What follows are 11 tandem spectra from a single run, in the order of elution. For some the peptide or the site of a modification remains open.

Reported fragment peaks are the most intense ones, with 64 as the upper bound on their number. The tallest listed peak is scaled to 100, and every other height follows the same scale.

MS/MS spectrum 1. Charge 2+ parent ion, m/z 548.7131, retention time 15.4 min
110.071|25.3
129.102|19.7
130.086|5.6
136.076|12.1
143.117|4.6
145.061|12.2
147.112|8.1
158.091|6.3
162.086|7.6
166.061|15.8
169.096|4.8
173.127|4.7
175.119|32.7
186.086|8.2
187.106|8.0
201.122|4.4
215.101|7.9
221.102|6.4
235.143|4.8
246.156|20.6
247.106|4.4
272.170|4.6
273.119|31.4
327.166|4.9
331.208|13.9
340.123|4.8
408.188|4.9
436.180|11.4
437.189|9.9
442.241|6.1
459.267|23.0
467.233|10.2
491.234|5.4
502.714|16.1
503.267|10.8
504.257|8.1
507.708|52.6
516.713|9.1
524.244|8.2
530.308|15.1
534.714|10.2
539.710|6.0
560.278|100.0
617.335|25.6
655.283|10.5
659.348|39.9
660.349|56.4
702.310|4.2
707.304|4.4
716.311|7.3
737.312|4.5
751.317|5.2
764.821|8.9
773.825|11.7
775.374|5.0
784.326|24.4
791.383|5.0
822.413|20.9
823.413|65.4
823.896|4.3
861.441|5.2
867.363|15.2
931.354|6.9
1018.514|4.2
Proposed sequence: (+27.99)-HM(+15.99)EMYADR
Certainty: probable, 90%
Monoisotopic mass: 1095.4114 Da | Error: +0.3 ppm | Matched intensity: 22% | Protein: Acetyl-CoA carboxylase 1 (Acaca, Q5SWU9)
Identified fragments:
immonium H	110.071
immonium Y	136.076
y1-NH3+	158.091
b1+	166.061
y1+	175.119
y2-NH3+	273.119
parent-CH4SO++	516.713
y4+	524.244
parent-H2O++	539.710
y5+	655.283
y6+	784.326
y7-CH4SO+	867.363
y7+	931.354

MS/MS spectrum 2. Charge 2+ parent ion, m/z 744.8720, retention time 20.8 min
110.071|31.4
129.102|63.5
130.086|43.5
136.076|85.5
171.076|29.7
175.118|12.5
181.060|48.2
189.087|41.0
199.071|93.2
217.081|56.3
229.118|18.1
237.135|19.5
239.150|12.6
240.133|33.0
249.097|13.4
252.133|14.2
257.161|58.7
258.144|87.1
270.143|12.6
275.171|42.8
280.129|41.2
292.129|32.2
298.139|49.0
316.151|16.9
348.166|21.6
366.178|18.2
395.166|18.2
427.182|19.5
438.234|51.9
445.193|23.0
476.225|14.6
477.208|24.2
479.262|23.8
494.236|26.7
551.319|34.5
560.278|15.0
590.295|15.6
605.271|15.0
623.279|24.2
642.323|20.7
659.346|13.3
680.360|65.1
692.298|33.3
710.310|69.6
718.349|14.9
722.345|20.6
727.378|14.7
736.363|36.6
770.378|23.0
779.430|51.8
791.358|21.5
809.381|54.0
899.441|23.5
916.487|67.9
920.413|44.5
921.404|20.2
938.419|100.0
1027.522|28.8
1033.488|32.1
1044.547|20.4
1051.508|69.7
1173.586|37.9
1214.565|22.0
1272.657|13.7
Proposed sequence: (+42.01)-SSVEQHVELYQK
Certainty: probable, 85%
Other possibilities: anything else (unlikely, 15%)
Monoisotopic mass: 1487.7256 Da | Error: +2.6 ppm | Matched intensity: 78% | Protein: Transforming growth factor beta-1 proprotein (Tgfb1, P04202)
Identified fragments:
immonium H	110.071
y1-H2O+	129.102
y1-NH3+	130.086
immonium Y	136.076
a2+	189.087
b2-H2O+	199.071
b2+	217.081
internal VE	229.118
internal HV	237.135
y2-H2O+	257.161
y2-NH3+	258.144
y2+	275.171
internal YQ	292.129
b3-H2O+	298.139
b3+	316.151
internal HVE-H2O	348.166
internal HVE	366.178
internal EQH	395.166
b4-H2O+	427.182
y3+	438.234
b4+	445.193
internal HVEL	479.262
internal VEQH	494.236
y4+	551.319
y5+	680.360
b6-H2O+	692.298
b6+	710.310
parent-NH3++	736.363
y6+	779.430
b7+	809.381
y7+	916.487
b8-H2O+	920.413
b8+	938.419
y8-NH3+	1027.522
b9-H2O+	1033.488
y8+	1044.547
b9+	1051.508
y9+	1173.586
b10+	1214.565
y10+	1272.657

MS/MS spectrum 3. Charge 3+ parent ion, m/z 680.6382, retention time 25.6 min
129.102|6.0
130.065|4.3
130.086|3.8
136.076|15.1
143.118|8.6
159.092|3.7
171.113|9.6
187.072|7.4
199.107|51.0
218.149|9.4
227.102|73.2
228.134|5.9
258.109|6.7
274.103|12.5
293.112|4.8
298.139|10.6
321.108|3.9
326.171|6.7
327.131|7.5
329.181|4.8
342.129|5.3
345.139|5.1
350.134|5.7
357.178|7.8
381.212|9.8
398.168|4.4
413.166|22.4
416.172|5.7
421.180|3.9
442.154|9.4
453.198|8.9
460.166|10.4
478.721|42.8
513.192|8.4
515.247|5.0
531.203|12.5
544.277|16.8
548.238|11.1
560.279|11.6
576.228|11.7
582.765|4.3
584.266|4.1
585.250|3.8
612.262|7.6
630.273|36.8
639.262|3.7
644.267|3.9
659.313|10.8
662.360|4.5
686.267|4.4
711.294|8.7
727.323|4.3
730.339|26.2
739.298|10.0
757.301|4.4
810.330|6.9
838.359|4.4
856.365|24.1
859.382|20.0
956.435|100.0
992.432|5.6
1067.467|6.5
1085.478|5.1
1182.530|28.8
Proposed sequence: VAGESADPEPEPEADYYAK picked at isotope +2
Certainty: confident, 99%
Monoisotopic mass: 2036.8851 Da | Matched intensity: 81% | Protein: Transforming growth factor beta-1 proprotein (Tgfb1, P04202)
Identified fragments:
y1-H2O+	129.102
y1-NH3+	130.086
immonium Y	136.076
a2+	143.118
b2+	171.113
internal GE	187.072
internal PE-CO	199.107
y2+	218.149
internal PE	227.102
b3+	228.134
internal AGE	258.109
internal GES	274.103
internal PEA	298.139
internal YY	327.131
a4+	329.181
internal DPE	342.129
internal AGES	345.139
internal ADY	350.134
b4+	357.178
y3+	381.212
internal YYA	398.168
internal ADPE	413.166
internal PEPE	453.198
y8++	478.721
b6+	515.247
y4+	544.277
internal PEADY	576.228
y10-H2O++	582.765
b7-H2O+	612.262
b7+	630.273
internal PEPEAD	639.262
b8+	727.323
y6+	730.339
internal PEADYY	739.298
b9-H2O+	838.359
b9+	856.365
y7+	859.382
y8+	956.435
y9-H2O+	1067.467
y9+	1085.478
y10+	1182.530

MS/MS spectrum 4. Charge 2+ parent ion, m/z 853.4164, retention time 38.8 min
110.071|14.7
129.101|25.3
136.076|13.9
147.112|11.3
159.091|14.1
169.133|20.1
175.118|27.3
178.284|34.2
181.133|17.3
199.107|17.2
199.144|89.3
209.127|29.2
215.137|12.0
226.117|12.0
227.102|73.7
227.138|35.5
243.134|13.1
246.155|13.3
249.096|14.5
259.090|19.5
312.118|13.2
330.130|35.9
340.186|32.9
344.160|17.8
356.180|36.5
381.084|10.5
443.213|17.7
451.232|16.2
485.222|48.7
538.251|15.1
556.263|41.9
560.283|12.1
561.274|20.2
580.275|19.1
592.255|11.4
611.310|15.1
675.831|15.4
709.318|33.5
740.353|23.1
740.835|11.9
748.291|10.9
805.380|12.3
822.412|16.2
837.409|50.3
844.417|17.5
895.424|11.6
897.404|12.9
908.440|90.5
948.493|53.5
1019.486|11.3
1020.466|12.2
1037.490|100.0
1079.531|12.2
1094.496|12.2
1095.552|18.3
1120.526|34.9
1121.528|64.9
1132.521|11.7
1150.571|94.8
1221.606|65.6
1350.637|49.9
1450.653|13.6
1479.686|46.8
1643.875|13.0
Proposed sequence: (+42.01)-ALEEALEAKEEFER
Certainty: probable, 85%
Other possibilities: anything else (unlikely, 15%)
Monoisotopic mass: 1704.8206 Da | Error: -1.4 ppm | Matched intensity: 61% | Protein: Myosin-10 (Myh10, Q61879)
Identified fragments:
y1+	175.118
a2+	199.144
b2-H2O+	209.127
internal LE-CO	215.137
b2+	227.138
internal LE	243.134
internal EE	259.090
internal EEA-H2O	312.118
internal EEA	330.130
b3+	356.180
internal LEEA	443.213
y3+	451.232
b4+	485.222
b5-H2O+	538.251
b5+	556.263
y4+	580.275
y10++	611.310
y11++	675.831
y5+	709.318
y12++	740.353
y6+	837.409
parent-H2O++	844.417
y7+	908.440
y8-H2O+	1019.486
y8-NH3+	1020.466
y8+	1037.490
y9+	1150.571
y10+	1221.606
y11+	1350.637
y12+	1479.686

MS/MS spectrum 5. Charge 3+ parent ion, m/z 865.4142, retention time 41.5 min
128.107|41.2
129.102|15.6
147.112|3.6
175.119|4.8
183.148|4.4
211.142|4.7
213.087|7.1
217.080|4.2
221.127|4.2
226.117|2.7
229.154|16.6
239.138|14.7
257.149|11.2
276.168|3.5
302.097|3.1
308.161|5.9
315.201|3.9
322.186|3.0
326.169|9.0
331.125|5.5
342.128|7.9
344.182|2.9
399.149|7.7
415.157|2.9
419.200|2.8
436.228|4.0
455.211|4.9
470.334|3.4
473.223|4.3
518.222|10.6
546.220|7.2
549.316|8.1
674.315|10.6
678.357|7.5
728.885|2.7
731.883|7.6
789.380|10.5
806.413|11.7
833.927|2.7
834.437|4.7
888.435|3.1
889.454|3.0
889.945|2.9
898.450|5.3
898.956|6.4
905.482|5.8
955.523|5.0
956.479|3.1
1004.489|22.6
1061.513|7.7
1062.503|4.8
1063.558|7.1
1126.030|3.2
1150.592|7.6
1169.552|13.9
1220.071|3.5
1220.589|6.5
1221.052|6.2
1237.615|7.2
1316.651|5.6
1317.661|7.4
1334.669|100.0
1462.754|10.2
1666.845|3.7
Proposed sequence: (+42.01)-ITSENPDEGFKPSSGTVQELNFR
Certainty: probable, 85%
Other possibilities: anything else (unlikely, 15%)
Monoisotopic mass: 2593.2296 Da | Error: -3.4 ppm | Matched intensity: 83%
Identified fragments:
a1+	128.107
y1+	175.119
internal PD	213.087
internal SE	217.080
a2+	229.154
b2-H2O+	239.138
b2+	257.149
internal FK	276.168
internal DEG	302.097
y2+	322.186
b3-H2O+	326.169
internal SEN	331.125
internal PDE	342.128
b3+	344.182
internal PDEG	399.149
y3-NH3+	419.200
y3+	436.228
b4-H2O+	455.211
b4+	473.223
internal PDEGF	546.220
y4+	549.316
internal PDEGFK	674.315
y5+	678.357
y13++	731.883
y6-NH3+	789.380
y6+	806.413
y15++	833.927
y16-H2O++	889.454
y16-NH3++	889.945
y16++	898.450
y16++ iso1	898.956
y7+	905.482
y18++	1004.489
y19++	1061.513
y9+	1063.558
y20++	1126.030
y10+	1150.592
y21++	1169.552
y22++	1220.071
y11-NH3+	1220.589
y11+	1237.615
y12-H2O+	1316.651
y12-H2O+ iso1	1317.661
y12+	1334.669
y13+	1462.754
y15+	1666.845

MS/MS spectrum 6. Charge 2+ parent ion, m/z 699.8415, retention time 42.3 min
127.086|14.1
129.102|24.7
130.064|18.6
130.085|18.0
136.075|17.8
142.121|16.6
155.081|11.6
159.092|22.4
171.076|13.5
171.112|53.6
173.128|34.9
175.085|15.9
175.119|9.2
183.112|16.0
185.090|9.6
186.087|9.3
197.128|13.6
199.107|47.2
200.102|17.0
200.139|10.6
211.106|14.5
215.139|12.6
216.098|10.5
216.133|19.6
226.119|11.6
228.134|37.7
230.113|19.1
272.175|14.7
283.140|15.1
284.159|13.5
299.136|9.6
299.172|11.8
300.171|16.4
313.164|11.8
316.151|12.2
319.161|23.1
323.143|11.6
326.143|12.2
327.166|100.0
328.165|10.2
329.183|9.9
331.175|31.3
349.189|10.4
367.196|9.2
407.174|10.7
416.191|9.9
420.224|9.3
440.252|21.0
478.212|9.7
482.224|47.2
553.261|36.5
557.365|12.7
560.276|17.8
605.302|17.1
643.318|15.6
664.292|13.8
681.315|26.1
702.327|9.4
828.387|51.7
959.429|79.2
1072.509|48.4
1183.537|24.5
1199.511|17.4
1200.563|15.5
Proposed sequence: (+26.02)-TAQIMFQAYGDK
Certainty: likely, 80%
Other possibilities: anything else (unlikely, 20%)
Identified fragments:
y1-H2O+	129.102
y1-NH3+	130.085
immonium Y	136.075
a2+	171.112
b2+	199.107
internal AQ	200.102
a3+	299.172
y3+	319.161
b3+	327.166
internal MFQ	407.174
b4+	440.252
internal MFQA	478.212
y4+	482.224
y5+	553.261
y6-NH3+	664.292
y6+	681.315
y7+	828.387
y8+	959.429
y9+	1072.509
y10-NH3+	1183.537
y10+	1200.563

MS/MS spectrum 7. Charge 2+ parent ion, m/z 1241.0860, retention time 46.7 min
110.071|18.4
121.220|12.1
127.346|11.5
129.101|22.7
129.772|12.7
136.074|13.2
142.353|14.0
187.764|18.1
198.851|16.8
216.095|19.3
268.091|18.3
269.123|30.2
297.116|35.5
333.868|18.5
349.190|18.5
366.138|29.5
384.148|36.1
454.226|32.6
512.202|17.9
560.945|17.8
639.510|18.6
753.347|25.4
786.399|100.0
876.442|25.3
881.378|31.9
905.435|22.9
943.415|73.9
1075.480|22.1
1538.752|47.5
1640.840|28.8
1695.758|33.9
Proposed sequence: QGGASQ(-17.03)SDKTPEELFHPLGADSQV
Certainty: unlikely, 20%
Other possibilities: Q(-17.03)GGASQSDKTPEELFHPLGADSQV (unlikely, 15%); anything else (likely, 65%)
The doubt is over which residue is modified.
Identified fragments under the best match:
immonium H	110.071
b4-NH3+	297.116
b5-NH3+	384.148
internal PLGAD	454.226
b6+	512.202
y8+	786.399
y9-H2O+	905.435
b10+	943.415
y14+	1538.752
b16+	1695.758

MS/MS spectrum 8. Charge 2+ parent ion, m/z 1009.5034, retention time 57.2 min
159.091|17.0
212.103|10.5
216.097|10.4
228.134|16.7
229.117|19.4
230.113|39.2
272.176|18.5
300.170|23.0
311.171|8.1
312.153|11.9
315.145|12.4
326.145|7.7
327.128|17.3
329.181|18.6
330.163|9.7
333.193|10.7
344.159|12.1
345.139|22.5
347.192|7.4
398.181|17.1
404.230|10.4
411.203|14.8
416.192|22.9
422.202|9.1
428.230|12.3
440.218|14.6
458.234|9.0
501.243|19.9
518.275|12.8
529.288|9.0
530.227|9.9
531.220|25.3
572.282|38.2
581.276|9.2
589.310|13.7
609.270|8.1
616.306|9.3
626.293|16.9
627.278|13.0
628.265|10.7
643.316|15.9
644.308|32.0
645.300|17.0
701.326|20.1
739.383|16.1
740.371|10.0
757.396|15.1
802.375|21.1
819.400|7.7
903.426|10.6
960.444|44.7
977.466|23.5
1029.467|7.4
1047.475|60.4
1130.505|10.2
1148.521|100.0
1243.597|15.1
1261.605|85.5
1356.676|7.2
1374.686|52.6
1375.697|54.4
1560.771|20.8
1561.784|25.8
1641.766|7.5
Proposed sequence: no confident match

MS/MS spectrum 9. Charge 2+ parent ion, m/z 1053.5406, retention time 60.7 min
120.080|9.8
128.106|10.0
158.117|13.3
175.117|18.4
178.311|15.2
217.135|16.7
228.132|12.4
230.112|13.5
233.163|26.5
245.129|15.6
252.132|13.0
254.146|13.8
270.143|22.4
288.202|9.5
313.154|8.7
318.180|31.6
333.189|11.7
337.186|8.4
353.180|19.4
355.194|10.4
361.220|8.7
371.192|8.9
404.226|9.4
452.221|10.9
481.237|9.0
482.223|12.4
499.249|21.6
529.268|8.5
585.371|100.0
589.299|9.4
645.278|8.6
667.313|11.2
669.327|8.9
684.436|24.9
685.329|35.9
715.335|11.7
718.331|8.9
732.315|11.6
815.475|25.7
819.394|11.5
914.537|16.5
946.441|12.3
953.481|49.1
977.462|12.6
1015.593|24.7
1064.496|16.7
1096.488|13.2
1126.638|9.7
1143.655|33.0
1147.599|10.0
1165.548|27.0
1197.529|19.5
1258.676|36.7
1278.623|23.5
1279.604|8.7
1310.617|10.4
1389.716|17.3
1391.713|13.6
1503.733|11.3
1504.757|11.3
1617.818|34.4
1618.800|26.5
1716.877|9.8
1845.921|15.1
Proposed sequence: FIGAVNN(+0.98)MDQTVMVPSLLR
Certainty: probable, 85%
Other possibilities: FIGAVN(+0.98)NMDQTVMVPSLLR (unlikely, 15%)
The doubt is over which residue is modified.
Monoisotopic mass: 2105.0649 Da | Error: +0.8 ppm | Matched intensity: 40% | Protein: Mid1-interacting protein 1 (Mid1ip1, Q9CQ20)
Identified fragments under the best match:
immonium F	120.080
y1+	175.117
internal GAV	228.132
a2+	233.163
y2+	288.202
b3+	318.180
y5+	585.371
y6+	684.436
y7+	815.475
y8+	914.537
y9+	1015.593
y10-NH3+	1126.638
y10+	1143.655
y11+	1258.676
y12+	1389.716
y13+	1504.757
y14+	1618.800
y17+	1845.921

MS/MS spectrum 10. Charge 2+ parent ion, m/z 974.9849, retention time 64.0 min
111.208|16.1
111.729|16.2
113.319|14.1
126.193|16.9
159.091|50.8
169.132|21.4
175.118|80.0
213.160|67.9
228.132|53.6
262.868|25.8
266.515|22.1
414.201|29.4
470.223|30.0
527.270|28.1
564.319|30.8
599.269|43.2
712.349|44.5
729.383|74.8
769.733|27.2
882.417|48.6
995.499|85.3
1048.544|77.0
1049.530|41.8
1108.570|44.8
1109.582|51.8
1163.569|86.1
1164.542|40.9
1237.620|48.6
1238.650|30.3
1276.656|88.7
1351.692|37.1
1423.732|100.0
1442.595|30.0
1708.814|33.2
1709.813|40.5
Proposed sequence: (+26.02)-TLNDELEIIEGMKFDR
Certainty: probable, 85%
Other possibilities: anything else (unlikely, 15%)
Monoisotopic mass: 1947.9612 Da | Error: -3.0 ppm | Matched intensity: 39% | Protein: 60 kDa heat shock protein, mitochondrial (Hspd1, P63038)
Identified fragments:
y1+	175.118
a2+	213.160
b4+	470.223
b5+	599.269
b6+	712.349
y7+	882.417
y8+	995.499
y9+	1108.570
y9+ iso1	1109.582
y10+	1237.620
y14+	1708.814
y14+ iso1	1709.813

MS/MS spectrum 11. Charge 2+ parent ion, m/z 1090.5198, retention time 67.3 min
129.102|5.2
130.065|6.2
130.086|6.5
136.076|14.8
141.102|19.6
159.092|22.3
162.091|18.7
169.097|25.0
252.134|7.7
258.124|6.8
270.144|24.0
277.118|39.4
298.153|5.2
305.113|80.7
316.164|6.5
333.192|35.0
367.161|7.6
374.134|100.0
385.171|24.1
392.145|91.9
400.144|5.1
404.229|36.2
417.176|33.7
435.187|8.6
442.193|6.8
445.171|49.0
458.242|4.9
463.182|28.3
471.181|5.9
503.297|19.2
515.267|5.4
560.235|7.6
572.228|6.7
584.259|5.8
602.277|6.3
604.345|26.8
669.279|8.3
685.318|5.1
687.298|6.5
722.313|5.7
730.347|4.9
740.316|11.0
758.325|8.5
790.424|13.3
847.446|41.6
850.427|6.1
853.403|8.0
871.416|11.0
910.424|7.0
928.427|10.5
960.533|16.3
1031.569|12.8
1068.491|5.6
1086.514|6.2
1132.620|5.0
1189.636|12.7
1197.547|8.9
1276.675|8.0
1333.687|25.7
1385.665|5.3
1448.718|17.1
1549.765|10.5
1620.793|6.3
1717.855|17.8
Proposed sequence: (+26.02)-YDSAPATDGSGTALGWTVAWK
Certainty: probable, 90%
Monoisotopic mass: 2179.0222 Da | Error: +1.3 ppm | Matched intensity: 82% | Protein: Streptavidin (P22629)
Identified fragments:
y1-H2O+	129.102
y1-NH3+	130.086
immonium Y	136.076
internal AP-CO	141.102
immonium W	159.092
a1+	162.091
internal AP	169.097
internal PAT-H2O	252.134
internal AW	258.124
internal PAT	270.144
a2+	277.118
b2+	305.113
y2-NH3+	316.164
y2+	333.192
b3-H2O+	374.134
internal PATD	385.171
b3+	392.145
y3+	404.229
a4+	435.187
internal PATDG	442.193
b4-H2O+	445.171
internal LGWT	458.242
b4+	463.182
y4+	503.297
b5+	560.235
y5+	604.345
y6+	790.424
y7+	847.446
y17-H2O++	850.427
y8+	960.533
y9+	1031.569
y10+	1132.620
y11+	1189.636
y12+	1276.675
y13+	1333.687
y14+	1448.718
y15+	1549.765
y16+	1620.793
y17+	1717.855

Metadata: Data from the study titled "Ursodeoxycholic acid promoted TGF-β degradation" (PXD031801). The sample was taken from Mus musculus. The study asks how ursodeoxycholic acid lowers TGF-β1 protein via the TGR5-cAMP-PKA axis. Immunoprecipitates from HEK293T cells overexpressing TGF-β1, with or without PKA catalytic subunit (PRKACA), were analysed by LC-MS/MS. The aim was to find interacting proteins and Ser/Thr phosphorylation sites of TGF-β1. Conditions of this sample: strain: HEK293T; material: immunoprecipitate from cells. Proteolysis was carried out with trypsin. Tandem mass spectra were obtained on Orbitrap Fusion Lumos by means of HCD fragmentation.